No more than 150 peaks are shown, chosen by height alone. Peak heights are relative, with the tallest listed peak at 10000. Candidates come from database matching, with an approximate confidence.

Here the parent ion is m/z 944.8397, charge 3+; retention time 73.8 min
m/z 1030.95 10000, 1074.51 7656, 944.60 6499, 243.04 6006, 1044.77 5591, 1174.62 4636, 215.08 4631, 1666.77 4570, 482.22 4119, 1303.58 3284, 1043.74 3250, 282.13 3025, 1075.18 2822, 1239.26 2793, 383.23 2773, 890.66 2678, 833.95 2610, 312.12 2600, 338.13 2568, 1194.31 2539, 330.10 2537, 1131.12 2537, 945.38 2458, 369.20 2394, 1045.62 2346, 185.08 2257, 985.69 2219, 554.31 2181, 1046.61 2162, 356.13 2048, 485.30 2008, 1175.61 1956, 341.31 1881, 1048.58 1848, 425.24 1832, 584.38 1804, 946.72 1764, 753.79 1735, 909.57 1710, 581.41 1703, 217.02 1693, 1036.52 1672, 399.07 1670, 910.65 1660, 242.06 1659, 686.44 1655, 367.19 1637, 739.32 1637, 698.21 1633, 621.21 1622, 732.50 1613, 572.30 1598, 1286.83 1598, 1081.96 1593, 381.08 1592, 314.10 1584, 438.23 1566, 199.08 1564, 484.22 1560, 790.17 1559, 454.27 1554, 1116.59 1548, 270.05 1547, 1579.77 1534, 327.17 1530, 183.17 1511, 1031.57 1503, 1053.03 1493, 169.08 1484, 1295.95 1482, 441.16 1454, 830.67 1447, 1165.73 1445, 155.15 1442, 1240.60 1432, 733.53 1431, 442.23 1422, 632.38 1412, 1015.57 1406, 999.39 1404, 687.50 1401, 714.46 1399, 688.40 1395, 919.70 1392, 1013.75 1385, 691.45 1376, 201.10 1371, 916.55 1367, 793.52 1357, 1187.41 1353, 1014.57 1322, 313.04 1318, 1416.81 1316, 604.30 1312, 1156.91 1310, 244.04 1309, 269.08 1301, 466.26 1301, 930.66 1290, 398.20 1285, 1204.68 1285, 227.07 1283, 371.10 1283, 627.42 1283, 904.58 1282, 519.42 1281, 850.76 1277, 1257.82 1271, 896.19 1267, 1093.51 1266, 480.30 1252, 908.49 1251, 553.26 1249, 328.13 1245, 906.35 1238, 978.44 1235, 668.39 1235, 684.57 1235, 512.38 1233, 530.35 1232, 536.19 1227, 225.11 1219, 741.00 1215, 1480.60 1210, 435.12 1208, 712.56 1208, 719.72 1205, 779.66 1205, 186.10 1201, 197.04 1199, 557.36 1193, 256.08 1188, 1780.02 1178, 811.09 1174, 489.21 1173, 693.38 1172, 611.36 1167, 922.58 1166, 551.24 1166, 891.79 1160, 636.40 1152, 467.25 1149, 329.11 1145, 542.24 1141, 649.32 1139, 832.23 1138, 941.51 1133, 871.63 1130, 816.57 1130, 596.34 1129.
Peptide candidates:
- ELLESISPALLSYLQEHAQEVVLDK[Label:13C(6)15N(2)] - 99%
Calculated mass: 2831.5048 Da
Mass error: -2.7 ppm
Explained intensity: 27%
Backbone bonds with an ion: 16 of 24
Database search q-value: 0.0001
From protein: Pumilio homolog 3 (PUM3, Q15397)
Location: 481-505
Organism: Homo sapiens
Peaks accounted for: 155.15 y(1)+, 215.08 a(2)+, 243.04 b(2)+, 270.05 y(2)+, 338.13 b(3)-H2O+, 356.13 b(3)+, 383.23 y(3)+, 482.22 y(4)+, 572.30 b(5)+, 581.41 y(5)+, 627.42 b(12)++, 833.95 y(14)++, 890.66 y(15)++, 909.57 y(8)+, 1030.95 y(18)++, 1074.51 y(19)++, 1131.12 y(20)++, 1174.62 y(21)++, 1239.26 y(22)++, 1303.58 y(11)+, 1416.81 y(12)+ or b(13)+, 1579.77 y(13)+, 1666.77 y(14)+

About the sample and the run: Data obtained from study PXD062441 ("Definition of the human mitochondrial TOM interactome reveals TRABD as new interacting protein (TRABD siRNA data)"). The specimen is from Homo sapiens. Conditions of this sample: strain: HEK293 Flp-In T-REx; material: whole cell lysate; medium: SILAC DMEM high glucose with 10% dialyzed FBS; time: 72 h after siRNA transfection; silac mix: TRABD siRNA versus non-targeting siRNA. Digestion enzyme: trypsin. Which instrument and fragmentation? Orbitrap Ascend and HCD. Low-resolution MS/MS; allow 0.5 m/z on fragment masses.